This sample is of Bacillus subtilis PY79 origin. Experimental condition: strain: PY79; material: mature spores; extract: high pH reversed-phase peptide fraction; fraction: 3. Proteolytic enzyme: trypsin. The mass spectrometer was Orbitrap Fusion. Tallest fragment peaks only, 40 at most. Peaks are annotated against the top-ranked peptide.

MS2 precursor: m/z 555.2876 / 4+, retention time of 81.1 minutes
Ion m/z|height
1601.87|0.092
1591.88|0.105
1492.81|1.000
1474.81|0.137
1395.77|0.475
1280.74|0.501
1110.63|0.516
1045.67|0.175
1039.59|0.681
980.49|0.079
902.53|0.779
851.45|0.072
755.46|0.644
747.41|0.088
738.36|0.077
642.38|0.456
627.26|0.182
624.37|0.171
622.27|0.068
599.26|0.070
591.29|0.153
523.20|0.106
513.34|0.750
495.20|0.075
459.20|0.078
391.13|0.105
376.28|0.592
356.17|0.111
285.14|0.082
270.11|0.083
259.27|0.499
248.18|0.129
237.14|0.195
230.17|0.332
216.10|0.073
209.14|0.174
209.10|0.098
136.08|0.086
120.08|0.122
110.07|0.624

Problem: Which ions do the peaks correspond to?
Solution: 376.28: y1+, 513.34: y2+, 642.38: y3+, 755.46: y4+, 902.53: y5+, 1039.59: y6+, 1110.63: y7+, 1280.74: y9+, 1395.77: y10+, 1492.81: y11+, 1591.88: y12+, 391.13: b3+, 627.26: b5+, 624.37: y3-H2O+, 1474.81: y11-H2O+, 216.10: a2+, 599.26: a5+, 209.10: internal AH, 209.14: internal VH-CO, 237.14: internal VH, 270.11: internal PDG, 285.14: internal HF, 356.17: internal AHF, 591.29: internal PDGIAH, 110.07: immonium H, 120.08: immonium F, 230.17: whole tag

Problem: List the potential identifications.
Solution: NEM[+15.9949]VHVPDGIAHFLEHK[+229.1629]
Probability correct: 99%
Next best: n/a

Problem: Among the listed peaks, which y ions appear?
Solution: y1, y2, y3, y4, y5, y6, y7, y9, y10, y11 and y12.

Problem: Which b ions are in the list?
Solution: b3 and b5.

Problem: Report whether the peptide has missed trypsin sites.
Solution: No, none.

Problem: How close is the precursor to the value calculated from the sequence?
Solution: The calculated value is m/z 555.2874, and the resulting error is +0.4 ppm.